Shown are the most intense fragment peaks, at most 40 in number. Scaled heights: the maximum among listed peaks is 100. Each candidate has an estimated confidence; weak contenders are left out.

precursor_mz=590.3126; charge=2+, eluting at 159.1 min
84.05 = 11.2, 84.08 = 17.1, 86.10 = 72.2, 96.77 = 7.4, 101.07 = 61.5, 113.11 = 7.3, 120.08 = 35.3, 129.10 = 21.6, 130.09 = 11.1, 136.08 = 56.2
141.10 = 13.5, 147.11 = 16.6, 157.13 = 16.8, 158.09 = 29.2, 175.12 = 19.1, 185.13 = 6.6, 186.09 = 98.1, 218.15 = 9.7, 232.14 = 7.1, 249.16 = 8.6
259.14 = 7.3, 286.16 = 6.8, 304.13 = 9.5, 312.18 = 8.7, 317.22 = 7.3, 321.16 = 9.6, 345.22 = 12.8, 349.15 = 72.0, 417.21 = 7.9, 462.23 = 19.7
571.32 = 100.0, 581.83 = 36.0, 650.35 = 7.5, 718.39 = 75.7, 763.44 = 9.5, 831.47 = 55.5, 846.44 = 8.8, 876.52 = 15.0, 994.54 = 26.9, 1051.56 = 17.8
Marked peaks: 175.12 is y1; 232.14 is y2; 345.22 is y3; 571.32 is y5; 286.16 is y5++; 718.39 is y6; 831.47 is y7; 994.54 is y8; 1051.56 is y9; 186.09 is b2; 349.15 is b3; 462.23 is b4; 101.07 is a1; 158.09 is a2; 321.16 is a3; 84.05 is E-H2O immonium; 86.10 is L/I immonium; 120.08 is F immonium; 136.08 is Y immonium
Proposed peptide: [Carbamidomethyl]-AGYLFPEIGR (90%)
Calculated mass: 1178.6084 Da
Error: +1.9 ppm
Backbone bonds with an ion: 8 of 9
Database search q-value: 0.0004
Order not fixed by the main ion series: P6-E7

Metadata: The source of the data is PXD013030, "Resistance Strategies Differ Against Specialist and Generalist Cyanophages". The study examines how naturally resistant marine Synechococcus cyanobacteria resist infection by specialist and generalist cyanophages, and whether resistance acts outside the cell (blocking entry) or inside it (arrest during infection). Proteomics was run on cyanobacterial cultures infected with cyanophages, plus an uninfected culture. Sample conditions: organism: Synechococcus; treatment: cyanophage infection. The digesting enzyme was trypsin. Acquired on Q Exactive with HCD.